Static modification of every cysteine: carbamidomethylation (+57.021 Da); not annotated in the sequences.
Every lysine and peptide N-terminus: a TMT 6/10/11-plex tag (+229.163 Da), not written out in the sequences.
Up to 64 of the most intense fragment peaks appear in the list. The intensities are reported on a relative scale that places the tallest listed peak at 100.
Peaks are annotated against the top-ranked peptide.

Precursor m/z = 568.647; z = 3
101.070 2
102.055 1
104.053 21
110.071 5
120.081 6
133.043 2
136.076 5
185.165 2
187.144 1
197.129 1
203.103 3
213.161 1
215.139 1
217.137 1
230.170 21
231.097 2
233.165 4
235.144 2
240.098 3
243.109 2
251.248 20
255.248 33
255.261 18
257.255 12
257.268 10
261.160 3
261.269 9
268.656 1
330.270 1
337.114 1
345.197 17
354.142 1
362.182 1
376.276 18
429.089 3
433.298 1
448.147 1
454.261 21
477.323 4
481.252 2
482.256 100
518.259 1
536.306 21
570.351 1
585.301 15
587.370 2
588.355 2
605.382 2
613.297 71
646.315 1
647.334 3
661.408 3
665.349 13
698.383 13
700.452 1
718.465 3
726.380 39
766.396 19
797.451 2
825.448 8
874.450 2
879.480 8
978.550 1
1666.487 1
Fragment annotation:
ion	m/z
y1	376.276
y2	536.306
y2++	268.656
y3	665.349
y4	766.396
y5	879.480
y6	978.550
b1	345.197
b2	482.256
b3	613.297
b4	726.380
b5	825.448
y3-H2O	647.334
a2	454.261
a3	585.301
a4	698.383
a5	797.451
int. LV-CO	185.165
int. IT-CO	187.144
int. IT-H2O	197.129
int. TE-CO	203.103
int. LV	213.161
int. IT	215.139
int. TE	231.097
immonium E	102.055
immonium M	104.053
immonium H	110.071
immonium C(cam)	133.043
tag ion	230.170
Putative peptide: DHMLVITECK
Chance of being right: 0.99
Theoretical neutral mass: 1702.9152 Da
Matched intensity: 72%
Backbone bonds with an ion: 9 of 9
Protein: T-complex protein 1 subunit epsilon (A0A3Q2CIH6)
Protein positions: 369-378
Measured neutral mass: 1702.919 Da

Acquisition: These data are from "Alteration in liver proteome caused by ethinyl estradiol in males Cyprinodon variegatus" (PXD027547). Taxonomy: Cyprinodon variegatus. Sample details: run type: fraction series; material: liver; sex: male; TMT mix: 5 ethinyl estradiol 100 ng/L pools and 5 solvent control (DMSO) pools; time: 7 days exposure. Protease: trypsin. The spectra were recorded on LTQ Orbitrap Elite.